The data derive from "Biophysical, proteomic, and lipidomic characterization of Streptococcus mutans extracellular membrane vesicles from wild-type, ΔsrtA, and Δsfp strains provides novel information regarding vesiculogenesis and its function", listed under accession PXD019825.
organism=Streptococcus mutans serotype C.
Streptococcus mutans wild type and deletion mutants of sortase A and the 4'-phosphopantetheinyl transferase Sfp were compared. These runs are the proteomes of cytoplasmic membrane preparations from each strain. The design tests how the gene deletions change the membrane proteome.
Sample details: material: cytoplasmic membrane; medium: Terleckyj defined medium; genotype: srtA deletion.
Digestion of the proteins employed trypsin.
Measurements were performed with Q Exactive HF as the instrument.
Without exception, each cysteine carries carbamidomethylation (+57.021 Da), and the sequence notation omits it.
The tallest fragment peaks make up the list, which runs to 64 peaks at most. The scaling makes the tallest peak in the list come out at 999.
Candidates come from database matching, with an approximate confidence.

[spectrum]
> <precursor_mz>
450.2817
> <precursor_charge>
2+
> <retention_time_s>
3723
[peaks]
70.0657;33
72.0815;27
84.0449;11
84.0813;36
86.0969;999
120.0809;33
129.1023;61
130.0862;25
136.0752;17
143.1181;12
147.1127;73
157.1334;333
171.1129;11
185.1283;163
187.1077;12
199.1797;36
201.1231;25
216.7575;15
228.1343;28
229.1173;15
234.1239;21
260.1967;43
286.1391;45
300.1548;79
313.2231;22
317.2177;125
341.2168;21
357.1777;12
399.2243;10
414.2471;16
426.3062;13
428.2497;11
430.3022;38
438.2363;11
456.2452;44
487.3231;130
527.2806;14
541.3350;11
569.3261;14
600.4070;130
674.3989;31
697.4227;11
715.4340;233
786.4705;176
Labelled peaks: 147.1127 -> y1 | 260.1967 -> y2 | 317.2177 -> y3 | 430.3022 -> y4 | 487.3231 -> y5 | 600.4070 -> y6 | 715.4340 -> y7 | 786.4705 -> y8 | 185.1283 -> b2 | 300.1548 -> b3 | 129.1023 -> y1-H2O | 130.0862 -> y1-NH3 | 697.4227 -> y7-H2O | 157.1334 -> a2 | 143.1181 -> LG-CO internal | 171.1129 -> LG internal | 201.1231 -> DL-CO internal | 228.1343 -> GLG internal | 229.1173 -> DL internal | 286.1391 -> DLG internal | 341.2168 -> LGLG internal | 357.1777 -> ADLG internal | 399.2243 -> DLGL internal | 84.0813 -> K-NH3 immonium | 86.0969 -> L/I immonium
Best candidate: LADLGLGLK
P(correct): 99%
Mods: none | Molecular formula: C41H74N10O12 | Theoretical neutral mass: 898.5488 Da | Intensity explained: 88% | Bonds covered: 8 of 8 | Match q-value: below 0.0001 | Species: Streptococcus mutans | Stretches of unproven order: none